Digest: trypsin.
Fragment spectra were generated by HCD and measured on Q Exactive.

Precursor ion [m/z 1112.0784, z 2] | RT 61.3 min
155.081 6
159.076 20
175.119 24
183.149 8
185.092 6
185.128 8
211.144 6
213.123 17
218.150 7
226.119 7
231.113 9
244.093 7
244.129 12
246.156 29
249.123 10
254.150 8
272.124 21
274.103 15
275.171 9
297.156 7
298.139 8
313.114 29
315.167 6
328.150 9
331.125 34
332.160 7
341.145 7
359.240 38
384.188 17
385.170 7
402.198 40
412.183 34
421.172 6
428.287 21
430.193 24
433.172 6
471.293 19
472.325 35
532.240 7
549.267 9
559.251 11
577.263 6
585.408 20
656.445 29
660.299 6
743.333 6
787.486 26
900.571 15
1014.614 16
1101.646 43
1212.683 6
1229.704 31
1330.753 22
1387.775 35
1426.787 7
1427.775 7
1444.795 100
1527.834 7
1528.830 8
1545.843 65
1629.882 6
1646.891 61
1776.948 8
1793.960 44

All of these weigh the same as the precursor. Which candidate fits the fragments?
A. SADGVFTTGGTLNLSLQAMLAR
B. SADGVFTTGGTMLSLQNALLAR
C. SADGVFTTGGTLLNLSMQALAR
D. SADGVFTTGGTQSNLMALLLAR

Choice D, SADGVFTTGGTQSNLMALLLAR. For the b and y ions, the match counts are 15 for A, 16 for B, 15 for C and 22 for D.

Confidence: 0.99
Peak assignments: 159.076 is b2+, 175.119 is y1+, 185.128 is int AL, 231.113 is int FT-H2O, 244.093 is int ADG, 246.156 is y2+, 249.123 is int FT, 272.124 is int DGV, 274.103 is b3+, 297.156 is int SNL-H2O, 313.114 is b4-H2O+, 315.167 is int SNL, 331.125 is b4+, 359.240 is y3+, 402.198 is a5+, 412.183 is b5-H2O+, 430.193 is b5+, 472.325 is y4+, 549.267 is a6+, 559.251 is b6-H2O+, 577.263 is b6+, 585.408 is y5+, 656.445 is y6+, 660.299 is b7-H2O+, 787.486 is y7+, 900.571 is y8+, 1014.614 is y9+, 1101.646 is y10+, 1212.683 is y11-NH3+, 1229.704 is y11+, 1330.753 is y12+, 1387.775 is y13+, 1426.787 is y14-H2O+, 1427.775 is y14-NH3+, 1444.795 is y14+, 1527.834 is y15-H2O+, 1528.830 is y15-H2O+ isotope, 1545.843 is y15+, 1646.891 is y16+, 1793.960 is y17+